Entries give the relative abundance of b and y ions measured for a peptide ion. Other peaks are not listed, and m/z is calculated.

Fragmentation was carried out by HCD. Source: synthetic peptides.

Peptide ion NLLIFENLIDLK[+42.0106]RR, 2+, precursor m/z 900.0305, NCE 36
175.119 37 y1
228.134 83 b2
331.220 2 y2
341.218 100 b3
454.302 15 b4
478.306 3 y7^2
501.326 1 y3
535.327 28 y8^2
599.849 2 y9^2
601.371 2 b5
614.410 56 y4
673.383 11 y10^2
729.437 5 y5
729.925 11 y11^2
730.413 9 b6
786.467 18 y12^2
842.521 4 y6
843.009 4 y13^2
844.456 2 b7
955.605 2 y7
957.540 4 b8
1069.648 3 y8
1185.651 3 b10
1198.690 6 y9
1345.759 14 y10
1458.843 6 y11
1624.942 5 b13

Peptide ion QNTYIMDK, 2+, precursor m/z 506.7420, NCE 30
147.113 40 y1
243.109 8 b2
262.140 69 y2
344.156 3 b3
385.691 3 y6^2
393.180 95 y3
506.264 100 y4
669.328 38 y5
770.375 40 y6
884.418 15 y7

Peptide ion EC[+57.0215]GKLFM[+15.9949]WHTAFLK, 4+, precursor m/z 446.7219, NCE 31
147.113 100 y1
260.197 36 y2
290.081 3 b2
290.179 3 y5^2
358.708 19 y6^2
399.536 4 y9^3
407.265 27 y3
437.230 2 y10^3
451.748 22 y7^2
478.302 26 y4
479.929 9 y11^3
498.936 57 y12^3
552.279 33 y13^3
579.350 54 y5
598.800 58 y9^2
603.265 2 b9^2
655.342 51 y10^2
716.409 40 y6
902.488 24 y7

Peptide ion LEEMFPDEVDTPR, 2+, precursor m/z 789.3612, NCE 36
175.119 10 y1
243.134 48 b2
272.172 13 y2
372.177 38 b3
373.219 35 y3
464.722 6 y8^2
488.246 7 y4
503.217 3 b4
587.315 11 y5
716.357 29 y6
831.384 11 y7
928.437 100 y8
1075.505 28 y9
1206.546 9 y10
1335.589 9 y11

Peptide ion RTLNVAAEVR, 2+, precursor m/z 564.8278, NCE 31
175.119 28 y1
274.187 100 y2
328.198 3 b6^2
363.716 2 b7^2
428.238 2 b8^2
477.772 1 b9^2
485.283 2 b4
545.304 4 y5
584.352 4 b5
644.373 2 y6
655.389 5 b6
726.426 8 b7
758.416 5 y7
855.468 73 b8
871.500 4 y8
954.537 13 b9
972.547 10 y9

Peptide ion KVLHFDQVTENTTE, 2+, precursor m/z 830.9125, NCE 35
148.060 52 y1
228.171 8 b2
249.108 100 y2
341.255 17 b3
350.156 12 y3
434.737 26 b7^2
478.314 49 b4
484.272 14 b8^2
534.795 15 b9^2
599.317 29 b10^2
625.382 26 b5
656.338 10 b11^2
740.409 62 b6
868.468 45 b7
967.536 73 b8
1068.584 24 b9
1197.626 22 b10
1311.669 17 b11
1412.717 7 b12